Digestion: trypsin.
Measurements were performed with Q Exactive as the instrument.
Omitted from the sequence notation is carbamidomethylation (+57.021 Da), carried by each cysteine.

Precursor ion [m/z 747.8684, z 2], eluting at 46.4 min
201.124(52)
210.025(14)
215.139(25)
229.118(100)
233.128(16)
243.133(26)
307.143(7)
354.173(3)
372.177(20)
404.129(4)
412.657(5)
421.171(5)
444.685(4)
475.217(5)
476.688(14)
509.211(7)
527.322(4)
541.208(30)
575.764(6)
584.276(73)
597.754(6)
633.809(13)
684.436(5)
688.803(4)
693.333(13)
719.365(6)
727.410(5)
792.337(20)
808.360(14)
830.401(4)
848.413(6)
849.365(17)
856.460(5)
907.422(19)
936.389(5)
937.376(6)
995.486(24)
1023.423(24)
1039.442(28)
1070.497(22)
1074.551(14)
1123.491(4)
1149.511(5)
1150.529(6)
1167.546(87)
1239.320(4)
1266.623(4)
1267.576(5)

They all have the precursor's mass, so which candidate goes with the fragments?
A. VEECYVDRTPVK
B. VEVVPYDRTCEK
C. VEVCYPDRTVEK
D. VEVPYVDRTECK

Answer: D, VEVPYVDRTECK.

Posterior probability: 0.99
Fragment ions: a2 = 201.124, b2 = 229.118, y2 = 307.143, PYVD internal = 475.217, y9-NH3^2 = 575.764, y9^2 = 584.276, y10^2 = 633.809, y5 = 693.333, y6 = 808.360, y7 = 907.422, y8 = 1070.497, y9-NH3 = 1150.529, y9 = 1167.546, y10 = 1266.623